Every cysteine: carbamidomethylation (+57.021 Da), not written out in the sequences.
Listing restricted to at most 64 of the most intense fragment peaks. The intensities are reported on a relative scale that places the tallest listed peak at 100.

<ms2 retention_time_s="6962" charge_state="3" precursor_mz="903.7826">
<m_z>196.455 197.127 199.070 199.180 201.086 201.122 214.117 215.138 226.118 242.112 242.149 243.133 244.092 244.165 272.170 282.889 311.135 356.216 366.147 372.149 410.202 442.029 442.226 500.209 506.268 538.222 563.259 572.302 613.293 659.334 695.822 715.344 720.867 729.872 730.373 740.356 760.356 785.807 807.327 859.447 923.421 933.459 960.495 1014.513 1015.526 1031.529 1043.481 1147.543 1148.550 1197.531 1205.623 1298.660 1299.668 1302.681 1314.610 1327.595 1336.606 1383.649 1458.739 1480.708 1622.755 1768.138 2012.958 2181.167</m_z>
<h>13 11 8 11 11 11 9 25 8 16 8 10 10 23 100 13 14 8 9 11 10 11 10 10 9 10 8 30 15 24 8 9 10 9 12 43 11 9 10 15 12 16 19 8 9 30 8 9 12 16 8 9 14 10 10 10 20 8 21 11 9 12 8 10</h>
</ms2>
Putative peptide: NEQQLFYVTQPGSSVATSLSPGEAAK
Assignment confidence: 90%
Not ruled out: none in contention
Explained intensity: 31%; Bonds covered: 12 of 25; Protein match: Double-strand break repair protein (MRE11, A0A671WA93); Residues: 256-281; Species: Sparus aurata
Matched peaks:
mz,ion
201.122,y2-17
242.112,int PGS
244.092,b2
372.149,b3
500.209,b4
572.302,y6
613.293,b5
659.334,y7
720.867,y16-18^2+
729.872,y16^2+
730.373,y16^2+ isotope
760.356,b6
859.447,y9
923.421,b7
960.495,y10
1014.513,y11-17
1031.529,y11
1458.739,y16

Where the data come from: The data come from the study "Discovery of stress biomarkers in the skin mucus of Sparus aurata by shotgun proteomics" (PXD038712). This sample is of Sparus aurata origin. The sample: material: skin mucus; treatment: repeated net-handling. Protease for the digest: trypsin. MS used: Q Exactive.